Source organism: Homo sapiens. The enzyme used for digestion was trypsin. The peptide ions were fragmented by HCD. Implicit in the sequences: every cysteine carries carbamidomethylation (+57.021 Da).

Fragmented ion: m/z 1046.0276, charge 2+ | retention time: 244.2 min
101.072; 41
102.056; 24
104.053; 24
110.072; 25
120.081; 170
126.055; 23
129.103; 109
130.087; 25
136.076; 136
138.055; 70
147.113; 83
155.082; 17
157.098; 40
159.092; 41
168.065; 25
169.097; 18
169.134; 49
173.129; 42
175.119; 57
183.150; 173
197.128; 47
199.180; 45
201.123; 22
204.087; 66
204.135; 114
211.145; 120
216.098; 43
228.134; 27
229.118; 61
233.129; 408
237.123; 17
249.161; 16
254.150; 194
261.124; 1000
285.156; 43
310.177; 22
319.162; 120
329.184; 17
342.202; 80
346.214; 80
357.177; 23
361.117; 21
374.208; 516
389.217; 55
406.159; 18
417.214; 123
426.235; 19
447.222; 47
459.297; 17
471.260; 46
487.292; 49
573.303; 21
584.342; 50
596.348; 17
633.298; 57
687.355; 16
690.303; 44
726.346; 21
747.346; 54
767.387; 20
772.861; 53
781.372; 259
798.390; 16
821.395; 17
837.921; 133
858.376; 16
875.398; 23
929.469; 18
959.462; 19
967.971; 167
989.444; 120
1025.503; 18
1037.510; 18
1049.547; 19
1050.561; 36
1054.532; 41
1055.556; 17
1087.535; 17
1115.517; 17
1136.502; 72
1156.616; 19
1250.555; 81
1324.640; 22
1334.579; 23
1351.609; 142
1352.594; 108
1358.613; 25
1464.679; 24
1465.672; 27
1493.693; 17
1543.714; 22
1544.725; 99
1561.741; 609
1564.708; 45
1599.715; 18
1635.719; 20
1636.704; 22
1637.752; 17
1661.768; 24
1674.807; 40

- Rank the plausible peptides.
  #1 (+43.01)-IPYLPITNFNQNWQDGK | 0.99

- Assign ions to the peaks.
  PY internal (261.124) | y13 (1561.741) | PYL internal (374.208) | PY-CO internal (233.129) | y13++ (781.372) | b2 (254.150) | LP-CO internal (183.150) | imm(F) (120.081) | y16++ (967.971) | y11 (1351.609) | imm(Y) (136.076) | y14++ (837.921) | b3 (417.214) | LP internal (211.145) | y8 (989.444) | y3 (319.162) | y2 (204.135) | a1 (129.103) | y13-NH3 (1544.725) | y1 (147.113) | y10 (1250.555) | y9 (1136.502) | y5 (633.298) | a3 (389.217) | y6 (747.346) | y13-NH3++ (772.861) | PYLPI internal (584.342) | YLPI internal (487.292) | y4 (447.222) | PYLP internal (471.260) | TN internal (216.098) | imm(Q) (101.072) | imm(W) (159.092) | y14 (1674.807) | b1 (157.098) | y12 M+1 (1465.672) | y1-NH3 (130.087) | y12 (1464.679) | y11-NH3 (1334.579) | y7 (875.398) | y13-H2O (1543.714) | PITNF internal (573.303) | PITN internal (426.235) | y16-NH3++ (959.462) | precursor-NH3++ (1037.510) | ITN internal (329.184) | y7-NH3 (858.376)

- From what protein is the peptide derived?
  Filamin-B (FLNB, O75369), residues 153 to 169.